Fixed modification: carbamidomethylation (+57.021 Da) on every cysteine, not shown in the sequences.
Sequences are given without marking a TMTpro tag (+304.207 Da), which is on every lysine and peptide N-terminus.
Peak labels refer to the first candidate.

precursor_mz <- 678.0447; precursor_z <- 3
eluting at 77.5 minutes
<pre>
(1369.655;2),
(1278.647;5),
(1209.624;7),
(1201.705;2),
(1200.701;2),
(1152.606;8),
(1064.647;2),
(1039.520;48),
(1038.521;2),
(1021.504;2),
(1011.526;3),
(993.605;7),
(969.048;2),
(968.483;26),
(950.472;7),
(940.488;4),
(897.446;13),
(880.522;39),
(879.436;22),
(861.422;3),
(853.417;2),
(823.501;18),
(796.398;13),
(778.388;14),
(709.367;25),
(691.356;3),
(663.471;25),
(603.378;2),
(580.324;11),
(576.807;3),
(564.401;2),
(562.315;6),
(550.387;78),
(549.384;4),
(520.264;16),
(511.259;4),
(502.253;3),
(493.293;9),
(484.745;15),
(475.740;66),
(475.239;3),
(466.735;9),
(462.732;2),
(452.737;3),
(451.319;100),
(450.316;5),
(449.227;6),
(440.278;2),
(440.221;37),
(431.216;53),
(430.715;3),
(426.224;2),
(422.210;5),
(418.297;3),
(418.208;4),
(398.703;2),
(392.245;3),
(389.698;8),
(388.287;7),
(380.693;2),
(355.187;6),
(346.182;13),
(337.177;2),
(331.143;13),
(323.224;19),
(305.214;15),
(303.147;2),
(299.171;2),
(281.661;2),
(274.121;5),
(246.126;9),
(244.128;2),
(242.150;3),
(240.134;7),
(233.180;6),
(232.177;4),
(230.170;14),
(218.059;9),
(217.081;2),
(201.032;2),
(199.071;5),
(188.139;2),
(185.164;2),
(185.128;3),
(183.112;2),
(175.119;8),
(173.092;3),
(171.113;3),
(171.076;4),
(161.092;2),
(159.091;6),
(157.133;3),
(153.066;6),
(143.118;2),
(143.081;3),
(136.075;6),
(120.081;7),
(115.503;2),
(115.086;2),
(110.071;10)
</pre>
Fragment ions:
451.319 y(1)
550.387 y(2)
663.471 y(3)
823.501 y(4)
880.522 y(5)
993.605 y(6)
1064.647 y(7)
392.245 b(1)
493.293 b(2)
580.324 b(3)
709.367 b(4)
796.398 b(5)
897.446 b(6)
968.483 b(7)
1039.520 b(8)
1152.606 b(9)
1209.624 b(10)
1369.655 b(11)
562.315 b(3)-H2O
691.356 b(4)-H2O
778.388 b(5)-H2O
879.436 b(6)-H2O
950.472 b(7)-H2O
1021.504 b(8)-H2O
940.488 a(7)
1011.526 a(8)
115.086 AA-CO internal
143.081 AA internal
143.118 LG-CO internal
157.133 AL-CO internal
171.113 LG internal
173.092 TA internal
185.128 AL internal
199.071 SE-H2O internal
217.081 SE internal
218.059 GC internal
242.150 ALG internal
244.128 TAA internal
246.126 CL-CO internal
274.121 CL internal
331.143 LGC internal
305.214 intact tag
Peptide call: STSESTAALGCLVK [99%]
Mods: only the fixed ones | Chemical formula: C74[13C]14H152N18[15N]4O29S | Explained intensity: 57% | Bond coverage: 13 of 13 | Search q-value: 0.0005 | Observed mass: 2031.112 Da | Order not shown by the fragments: none

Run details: Derived from Homo sapiens. The proteins underwent trypsin digestion. The mass spectrometer used was Orbitrap Exploris 480, with HCD as the fragmentation method.